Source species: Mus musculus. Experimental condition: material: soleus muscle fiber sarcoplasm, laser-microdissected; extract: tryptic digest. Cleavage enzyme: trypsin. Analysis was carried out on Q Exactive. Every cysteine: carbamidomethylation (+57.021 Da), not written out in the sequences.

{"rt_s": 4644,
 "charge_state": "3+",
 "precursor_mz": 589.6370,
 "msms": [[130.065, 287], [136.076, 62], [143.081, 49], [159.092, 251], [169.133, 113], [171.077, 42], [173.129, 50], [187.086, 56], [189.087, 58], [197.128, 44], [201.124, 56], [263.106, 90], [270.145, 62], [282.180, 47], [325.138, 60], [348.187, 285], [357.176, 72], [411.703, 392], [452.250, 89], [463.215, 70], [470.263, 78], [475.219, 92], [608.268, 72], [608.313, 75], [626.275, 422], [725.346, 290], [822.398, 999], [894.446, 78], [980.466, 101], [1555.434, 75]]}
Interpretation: STVSLIWSAPVYDGGSK
Assignment confidence: probable
Lower-ranked matches: n/a
Modifications: none
Elemental formula: C80H123N19O26
Theoretical neutral mass: 1765.8887 Da
Bonds covered: 7 of 16
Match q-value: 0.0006
Protein: Titin (Ttn, A2ASS6)
Position in protein: 30742-30758
Protein's organism: Mus musculus
Neutral mass: 1765.889 Da
Peak assignments:
m/z 136.076: Imm-Y
m/z 159.092: Imm-W
m/z 169.133: internal-PV-28
m/z 171.077: b2-18
m/z 173.129: internal-TV-28
m/z 189.087: b2
m/z 197.128: internal-PV
m/z 201.124: internal-TV
m/z 270.145: b3-18
m/z 348.187: y4
m/z 357.176: b4-18
m/z 411.703: y8^2
m/z 463.215: y5
m/z 470.263: b5-18
m/z 475.219: internal-PVYD
m/z 608.268: y6-18
m/z 626.275: y6
m/z 725.346: y7
m/z 822.398: y8
m/z 980.466: y10